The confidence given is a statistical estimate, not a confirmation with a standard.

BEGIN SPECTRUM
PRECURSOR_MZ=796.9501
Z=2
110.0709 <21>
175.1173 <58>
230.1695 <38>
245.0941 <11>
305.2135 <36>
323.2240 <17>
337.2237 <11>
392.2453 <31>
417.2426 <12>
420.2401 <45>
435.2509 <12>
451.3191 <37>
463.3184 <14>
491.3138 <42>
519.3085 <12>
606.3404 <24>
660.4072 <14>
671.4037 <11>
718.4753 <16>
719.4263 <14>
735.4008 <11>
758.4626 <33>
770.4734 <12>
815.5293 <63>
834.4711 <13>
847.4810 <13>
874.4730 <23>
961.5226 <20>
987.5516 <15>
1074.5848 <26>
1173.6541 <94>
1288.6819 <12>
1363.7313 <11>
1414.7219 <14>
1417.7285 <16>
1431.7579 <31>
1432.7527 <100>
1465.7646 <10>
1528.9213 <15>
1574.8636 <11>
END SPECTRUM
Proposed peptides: {"[TMTpro]-DVSIGANVGSTIR": "99%"}
Molecular formula: C61[13C]7H118N18[15N]2O23; Species: Mus musculus; Precursor neutral mass: 1591.886 Da
Ion assignments: 175.1173 -> y1 | 874.4730 -> y9 | 987.5516 -> y10 | 1074.5848 -> y11 | 1173.6541 -> y12 | 420.2401 -> b1 | 519.3085 -> b2 | 606.3404 -> b3 | 719.4263 -> b4 | 847.4810 -> b6 | 961.5226 -> b7 | 392.2453 -> a1 | 491.3138 -> a2 | 305.2135 -> whole tag

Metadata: Sampled organism(s): Mus musculus. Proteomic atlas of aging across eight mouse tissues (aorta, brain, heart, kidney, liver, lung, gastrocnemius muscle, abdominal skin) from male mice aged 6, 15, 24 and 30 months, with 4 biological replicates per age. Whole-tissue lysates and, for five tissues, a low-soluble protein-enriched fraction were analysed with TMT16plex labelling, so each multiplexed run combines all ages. The sample: strain: C57BL/6J; genotype: wild type; mixed in run: ages 6, 15, 24 and 30 months. Protease used: trypsin. Which instrument? Orbitrap Fusion Lumos.